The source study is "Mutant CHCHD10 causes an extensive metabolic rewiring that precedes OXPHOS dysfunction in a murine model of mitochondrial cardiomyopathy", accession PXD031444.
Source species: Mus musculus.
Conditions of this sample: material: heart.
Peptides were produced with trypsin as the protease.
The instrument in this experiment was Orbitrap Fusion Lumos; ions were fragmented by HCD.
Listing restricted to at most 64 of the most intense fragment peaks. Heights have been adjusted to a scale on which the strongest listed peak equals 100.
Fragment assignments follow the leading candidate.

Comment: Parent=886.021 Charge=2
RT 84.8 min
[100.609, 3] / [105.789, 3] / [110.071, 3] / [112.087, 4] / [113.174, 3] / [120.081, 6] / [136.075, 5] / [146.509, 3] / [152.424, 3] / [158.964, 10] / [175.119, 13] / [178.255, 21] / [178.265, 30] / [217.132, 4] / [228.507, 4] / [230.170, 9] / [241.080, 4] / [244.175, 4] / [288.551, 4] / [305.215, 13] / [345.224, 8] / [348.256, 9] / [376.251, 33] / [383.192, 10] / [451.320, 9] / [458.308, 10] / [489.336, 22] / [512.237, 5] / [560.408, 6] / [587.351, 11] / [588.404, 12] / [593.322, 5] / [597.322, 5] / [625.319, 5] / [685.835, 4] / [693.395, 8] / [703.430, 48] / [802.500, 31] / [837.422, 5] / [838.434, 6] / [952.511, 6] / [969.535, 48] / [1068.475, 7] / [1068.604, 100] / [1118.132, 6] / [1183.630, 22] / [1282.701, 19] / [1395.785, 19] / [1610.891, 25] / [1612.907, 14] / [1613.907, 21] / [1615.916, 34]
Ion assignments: y1 at 175.119; y3 at 345.224; y4 at 458.308; y5 at 587.351; y9 at 969.535; y10 at 1068.604; y11 at 1183.630; y12 at 1282.701; y13 at 1395.785; b1 at 376.251; b2 at 489.336; b3 at 588.404; b4 at 703.430; b5 at 802.500; y9-NH3 at 952.511; a1 at 348.256; a3 at 560.408; int(PVGE) at 383.192; int(PVGEE) at 512.237; int(PVGEEL) at 625.319; Imm-R-NH3 at 112.087; cleaved tag at 305.215
Match: (+304.21)-AIVDVPVGEELLGR
Confidence: near certain
Other possibilities: none found
Mods: a TMTpro tag on the N-terminus; Explained intensity: 63%; Cleavages seen: 9 of 13; Protein match: ATP synthase F(1) complex subunit alpha, mitochondrial (Atp5f1a, Q03265); Position in protein: 136-149; Taxon: Mus musculus; Measured neutral mass: 1770.027 Da; Specificity: one end was not made by the enzyme